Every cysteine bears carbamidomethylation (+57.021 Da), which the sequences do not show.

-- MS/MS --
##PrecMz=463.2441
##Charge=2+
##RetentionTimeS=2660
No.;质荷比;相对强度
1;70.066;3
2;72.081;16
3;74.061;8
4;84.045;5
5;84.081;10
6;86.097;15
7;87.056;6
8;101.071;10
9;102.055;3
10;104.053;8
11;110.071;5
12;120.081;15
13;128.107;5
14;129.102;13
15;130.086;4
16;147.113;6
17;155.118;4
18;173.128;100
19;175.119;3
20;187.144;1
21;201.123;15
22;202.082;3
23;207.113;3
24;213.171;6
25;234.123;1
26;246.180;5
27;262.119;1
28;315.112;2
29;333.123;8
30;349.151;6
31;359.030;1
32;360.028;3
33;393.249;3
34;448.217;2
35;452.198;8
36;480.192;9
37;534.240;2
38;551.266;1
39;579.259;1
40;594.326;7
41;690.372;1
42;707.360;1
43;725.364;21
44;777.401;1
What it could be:
- TVMSNFVK: 99%
Monoisotopic mass: 924.4739 Da; Matched intensity: 77%; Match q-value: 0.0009; Protein's organism: Dreissena polymorpha; Observed mass: 924.474 Da; Order taken from the database: T1-V2, S4-N5
Fragment matches:
173.128	a2+
725.364	y6+
72.081	immonium V
120.081	immonium F
201.123	b2+
129.102	y1-H2O+
84.081	immonium K-NH3
480.192	int. MSNF
74.061	a1+
104.053	immonium M
333.123	int. MSN
594.326	y5+
147.113	y1+
349.151	int. SNF
87.056	immonium N
246.180	y2+
130.086	y1-NH3+
393.249	y3+
202.082	int. SN
315.112	int. MSN-H2O
448.217	int. SNFV
262.119	int. NF
234.123	int. NF-CO
707.360	y6-H2O+

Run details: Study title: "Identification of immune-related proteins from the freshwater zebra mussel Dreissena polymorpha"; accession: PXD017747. The sample analysed here came from Dreissena polymorpha. Cleaved with trypsin. The instrument in this experiment was Q Exactive HF.